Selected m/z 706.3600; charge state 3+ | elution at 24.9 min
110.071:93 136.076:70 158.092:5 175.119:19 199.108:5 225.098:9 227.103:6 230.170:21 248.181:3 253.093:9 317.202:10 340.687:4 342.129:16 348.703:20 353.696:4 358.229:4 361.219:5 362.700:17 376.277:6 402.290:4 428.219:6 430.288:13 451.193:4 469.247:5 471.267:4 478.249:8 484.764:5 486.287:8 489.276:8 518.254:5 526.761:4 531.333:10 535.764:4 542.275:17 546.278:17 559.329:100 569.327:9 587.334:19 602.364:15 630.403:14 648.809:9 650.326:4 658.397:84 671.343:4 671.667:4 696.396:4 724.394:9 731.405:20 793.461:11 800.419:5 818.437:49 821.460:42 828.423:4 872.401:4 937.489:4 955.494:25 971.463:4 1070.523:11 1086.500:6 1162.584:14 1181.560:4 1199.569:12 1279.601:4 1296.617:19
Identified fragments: 110.07 immonium H; 136.08 immonium Y; 158.09 y(1)-NH3; 175.12 y(1); 199.11 internal-PE-CO; 225.10 internal-HS; 227.10 internal-PE; 230.17 tag ion; 253.09 internal-DH; 317.20 b(1); 342.13 internal-PED; 361.22 y(3); 402.29 a(2); 430.29 b(2); 469.25 y(8)-H2O++; 471.27 y(4)-H2O; 478.25 y(8)++; 489.28 y(4); 526.76 y(9)-H2O++; 531.33 a(3); 535.76 y(9)++; 559.33 b(3); 602.36 y(5); 630.40 a(4); 648.81 y(11)++; 650.33 b(9)++; 658.40 b(4); 731.41 y(6); 793.46 a(5); 800.42 y(7)-H2O; 818.44 y(7); 821.46 b(5); 937.49 y(8)-H2O; 955.49 y(8); 1070.52 y(9); 1162.58 b(8); 1181.56 y(10)-H2O; 1199.57 y(10); 1279.60 y(11)-NH3; 1296.62 y(11)
Assignment: (tmt)-SIEVYPEDHSELQSVR - very high, 99%
Calculated mass: 2116.0640 Da
Precursor mass error: -2.7 ppm
Protein match: Dystroglycan 1 (DAG1, Q14118)
Organism: Homo sapiens
Precursor neutral mass: 2116.058 Da
Termini: one end was not made by the enzyme

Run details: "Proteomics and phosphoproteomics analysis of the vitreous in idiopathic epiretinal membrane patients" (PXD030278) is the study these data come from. Sample species: Homo sapiens. Conditions of this sample: material: vitreous humor. The digestion used trypsin. Acquisition: HCD on Orbitrap Exploris 480.